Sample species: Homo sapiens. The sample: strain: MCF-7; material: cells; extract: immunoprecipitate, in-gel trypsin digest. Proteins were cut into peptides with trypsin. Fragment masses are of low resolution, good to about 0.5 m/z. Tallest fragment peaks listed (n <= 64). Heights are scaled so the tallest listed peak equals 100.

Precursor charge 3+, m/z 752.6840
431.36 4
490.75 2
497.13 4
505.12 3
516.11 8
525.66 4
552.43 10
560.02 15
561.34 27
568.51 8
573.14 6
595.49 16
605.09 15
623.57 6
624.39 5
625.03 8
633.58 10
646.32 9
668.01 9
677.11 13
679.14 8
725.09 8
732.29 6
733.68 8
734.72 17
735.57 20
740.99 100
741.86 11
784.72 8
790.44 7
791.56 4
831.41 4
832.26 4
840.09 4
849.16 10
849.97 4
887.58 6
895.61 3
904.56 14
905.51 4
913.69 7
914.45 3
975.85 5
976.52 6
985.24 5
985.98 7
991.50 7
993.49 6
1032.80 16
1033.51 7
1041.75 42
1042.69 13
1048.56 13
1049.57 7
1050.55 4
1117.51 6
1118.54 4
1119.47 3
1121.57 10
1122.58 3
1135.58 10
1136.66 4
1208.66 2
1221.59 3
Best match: ESQHIPTAEGASGSNTEEE[+14.0157]IR
Conf.: 75%
Next best: ESQHIPTAEGASGSNTEE[+14.0157]EIR (10%); something else (15%)
The doubt is over which residue is modified.
Protein: KN motif and ankyrin repeat domain-containing protein 2 (KANK2, Q63ZY3)
Location: 567-587
Taxon: Homo sapiens
Precursor neutral mass: 2255.030 Da
Peaks accounted for, taking the likeliest candidate: 431.36 -> y3, 552.43 -> b11-18^2+, 561.34 -> b11^2+, 568.51 -> y10^2+, 595.49 -> b5 or y11-17^2+, 605.09 -> b12^2+, 633.58 -> b13^2+, 668.01 -> b14-18^2+, 677.11 -> b14^2+, 732.29 -> y14^2+, 790.44 -> y6, 791.56 -> y6 iso1, 831.41 -> y16^2+, 849.16 -> b17^2+, 904.56 -> y7, 905.51 -> y7 iso1, 991.50 -> y8, 993.49 -> b9, 1041.75 -> b20^2+, 1048.56 -> y9, 1049.57 -> y9 iso1, 1121.57 -> b11, 1122.58 -> b11 iso1, 1135.58 -> y10, 1136.66 -> y10 iso1, 1208.66 -> b12